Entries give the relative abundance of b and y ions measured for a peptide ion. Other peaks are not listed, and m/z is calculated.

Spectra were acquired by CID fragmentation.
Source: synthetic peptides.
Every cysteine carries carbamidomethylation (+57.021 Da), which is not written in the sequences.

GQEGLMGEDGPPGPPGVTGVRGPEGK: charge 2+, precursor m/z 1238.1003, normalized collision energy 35
372.151	1	b4
430.230	1	y4
485.235	1	b5
487.251	2	y5
616.276	3	b6
643.352	4	y6
654.357	1	y14^2
673.297	1	b7
702.883	1	y15^2
742.421	2	y7
751.410	3	y16^2
779.920	14	y17^2
799.442	5	y8
802.340	2	b8
837.434	1	y18^2
900.490	11	y9
917.367	18	b9
930.466	7	y20^2
974.388	2	b10
994.978	1	b21^2
995.986	3	y21^2
999.558	2	y10
1052.528	1	y22^2
1056.580	2	y11
1072.016	2	b23^2
1081.039	15	y23^2
1136.537	5	b24^2
1145.560	6	y24^2
1153.632	6	y12
1165.047	2	b25^2
1168.494	1	b12
1209.589	1	y25^2
1225.515	2	b13
1250.685	11	y13
1307.707	6	y14
1322.568	1	b14
1404.759	10	y15
1419.621	1	b15
1476.642	1	b16
1501.812	13	y16
1558.834	100	y17
1575.711	2	b17
1673.861	7	y18
1676.758	2	b18
1733.780	1	b19
1802.903	1	y19
1832.848	2	b20
1859.925	5	y20
1988.949	2	b21
1990.965	2	y21

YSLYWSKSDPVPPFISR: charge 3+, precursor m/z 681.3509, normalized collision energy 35
251.103	1	b2
262.151	1	y2
310.182	5	y5^2
358.708	100	y6^2
364.187	1	b3
375.235	2	y3
408.242	1	y7^2
456.769	8	y8^2
508.248	1	b8^2
514.282	1	y9^2
522.303	5	y4
527.250	4	b4
557.798	1	y10^2
565.761	7	b9^2
614.288	13	b10^2
619.356	17	y5
621.846	2	y11^2
663.822	57	b11^2
665.362	13	y12^2
712.348	3	b12^2
713.329	4	b5
716.409	66	y6
758.401	13	y13^2
800.361	5	b6
815.477	1	y7
834.409	1	b14^2
839.933	9	y14^2
890.951	1	b15^2
912.530	5	y8
928.456	2	b7
1015.488	1	b8
1027.557	1	y9
1114.589	1	y10
1130.515	6	b9
1227.568	1	b10
1326.636	27	b11
1329.716	1	y12

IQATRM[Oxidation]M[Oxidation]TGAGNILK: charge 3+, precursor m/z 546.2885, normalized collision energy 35
187.144	1	y3^2
242.150	9	b2
244.166	1	y4^2
260.197	1	y2
308.195	1	y6^2
313.187	2	b3
359.189	1	b6^2
373.281	1	y3
387.229	1	y8^2
414.235	1	b4
460.747	2	y9^2
483.231	2	b8^2
487.324	2	y4
511.742	1	b9^2
534.265	20	y10^2
570.336	1	b5
612.315	3	y11^2
615.382	2	y6
632.792	1	b12^2
662.839	11	y12^2
672.404	3	y7
689.334	13	b13^2
698.358	100	y13^2
717.371	1	b6
745.876	2	b14^2
762.387	8	y14^2
773.452	1	y8
864.407	1	b7
920.487	1	y9
965.454	1	b8
1067.522	1	y10
1093.513	1	b10
1377.661	1	b13

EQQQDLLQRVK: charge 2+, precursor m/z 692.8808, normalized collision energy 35
246.181	5	y2
258.108	6	b2
322.216	1	y5^2
378.758	1	y6^2
386.167	3	b3
402.282	29	y3
436.272	1	y7^2
500.301	3	y8^2
514.226	3	b4
530.341	38	y4
564.330	27	y9^2
570.294	10	b9^2
619.828	52	b10^2
628.359	56	y10^2
629.253	18	b5
643.425	37	y5
742.337	7	b6
756.509	100	y6
855.421	9	b7
871.536	34	y7
983.479	5	b8
999.595	27	y8
1127.653	16	y9
1139.580	14	b9
1238.649	24	b10
1255.712	2	y10

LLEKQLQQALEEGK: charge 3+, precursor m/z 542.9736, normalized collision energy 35
167.092	1	y3^2
204.134	1	y2
227.175	9	b2
288.155	1	y5^2
306.689	1	b5^2
323.674	1	y6^2
333.177	2	y3
356.218	2	b3
363.231	1	b6^2
387.703	3	y7^2
427.261	6	b7^2
451.733	3	y8^2
462.219	7	y4
484.313	1	b4
491.290	10	b8^2
526.809	13	b9^2
572.304	1	y10^2
575.304	14	y5
583.351	5	b10^2
612.372	1	b5
636.351	10	y11^2
646.341	12	y6
700.873	100	y12^2
712.393	2	b12^2
725.456	4	b6
740.904	1	b13^2
757.415	14	y13^2
774.399	13	y7
853.514	4	b7
902.458	1	y8
981.573	1	b8
1015.542	1	y9
1052.610	1	b9
1143.600	1	y10
1165.694	1	b10
1294.737	1	b11

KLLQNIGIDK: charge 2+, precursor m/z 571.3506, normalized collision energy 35
242.186	8	b2
262.140	22	y2
273.168	1	y5^2
299.190	1	b5^2
330.190	1	y6^2
355.270	7	b3
375.224	5	y3
384.242	1	b7^2
394.219	1	y7^2
432.245	26	y4
450.761	3	y8^2
483.329	3	b4
498.298	2	b9^2
507.303	3	y9^2
545.329	14	y5
597.372	4	b5
659.372	26	y6
710.456	15	b6
767.477	8	b7
787.431	29	y7
880.561	32	b8
900.515	100	y8
995.588	45	b9
1013.599	84	y9

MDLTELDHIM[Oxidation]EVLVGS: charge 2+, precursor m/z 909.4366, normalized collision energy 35
262.140	1	y3
360.159	1	b3
375.224	5	y4
461.206	1	b4
474.292	1	y5
478.213	1	b8^2
558.274	1	y10^2
590.249	1	b5
603.335	1	y6
608.273	1	b10^2
672.794	3	b11^2
679.337	1	y12^2
703.333	1	b6
722.328	51	b12^2
729.861	4	y13^2
750.370	2	y7
778.870	100	b13^2
818.360	1	b7
863.454	1	y8
955.419	1	b8
1000.513	1	y9
1068.503	2	b9
1115.540	1	y10
1215.538	5	b10
1228.624	1	y11
1344.581	4	b11
1357.667	1	y12
1443.649	23	b12
1458.714	1	y13
1556.734	14	b13
1571.799	1	y14
1655.802	1	b14
1686.825	1	y15

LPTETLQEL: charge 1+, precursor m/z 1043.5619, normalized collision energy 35
312.192	1	b3
389.203	2	y3
441.234	7	b4
502.287	1	y4
542.282	24	b5
603.335	3	y5
655.366	35	b6
732.377	3	y6
783.425	64	b7
833.425	3	y7
912.467	100	b8
930.478	16	y8

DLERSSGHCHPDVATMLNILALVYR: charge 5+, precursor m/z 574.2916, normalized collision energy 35
169.595	1	y2^2
175.119	2	y1
219.129	1	y3^2
229.118	2	b2
301.151	1	b5^2
311.190	3	y5^2
338.182	21	y2
348.151	1	b9^3
358.161	1	b3
367.732	13	y6^2
373.177	1	b7^2
424.274	3	y7^2
426.188	1	b11^3
437.251	42	y3
441.707	2	b8^2
464.530	2	b12^3
497.553	2	b13^3
514.262	2	b4
521.232	4	b14^3
521.722	2	b9^2
550.335	64	y4
554.914	58	b15^3
590.252	8	b10^2
598.595	12	b16^3
603.357	1	y10^2
609.338	68	y16^3
621.372	100	y5
636.289	35	b17^3
638.778	2	b11^2
653.881	3	y11^2
689.400	7	y12^2
696.292	3	b12^2
727.375	1	y19^3
734.456	39	y6
738.934	12	y13^2
745.348	3	b7
745.826	3	b13^2
756.386	1	y20^3
781.344	2	b14^2
785.396	1	y21^3
796.447	1	y14^2
811.067	10	b22^3
831.868	3	b15^2
837.430	1	y22^3
844.090	4	b23^3
847.540	2	y7
880.444	1	y23^3
882.406	1	b8
897.388	16	b16^2
898.444	7	b24^3
913.503	1	y16^2
918.139	1	y24^3
953.930	14	b17^2
961.583	1	y8
993.519	1	y17^2
1010.952	50	b18^2
1042.437	1	b9
1067.494	1	b19^2
1074.667	1	y9
1090.559	1	y19^2
1159.554	1	b21^2
1177.591	1	y21^2
1179.496	1	b10
1306.755	1	y11
1490.644	1	b13

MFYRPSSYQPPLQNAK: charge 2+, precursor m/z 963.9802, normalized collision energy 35
279.116	1	b2
332.193	2	y3
442.180	2	b3
448.253	1	y8^2
460.251	2	y4
516.734	1	b8^2
573.301	1	y10^2
573.336	1	y5
580.763	1	b9^2
598.281	8	b4
629.290	1	b10^2
665.344	1	y12^2
670.388	6	y6
677.816	1	b11^2
695.333	1	b5
734.358	1	b12^2
743.394	2	y13^2
767.441	71	y7
782.365	2	b6
798.387	3	b13^2
824.926	5	y14^2
855.409	3	b14^2
869.397	2	b7
890.927	10	b15^2
895.500	1	y8
898.460	2	y15^2
1032.461	8	b8
1058.563	1	y9
1145.595	2	y10
1160.519	100	b9
1232.627	1	y11
1257.572	6	b10
1329.680	10	y12
1354.625	1	b11
1467.709	9	b12
1485.781	1	y13
1595.767	8	b13
1648.844	1	y14
1709.810	2	b14
1780.848	2	b15
1795.913	1	y15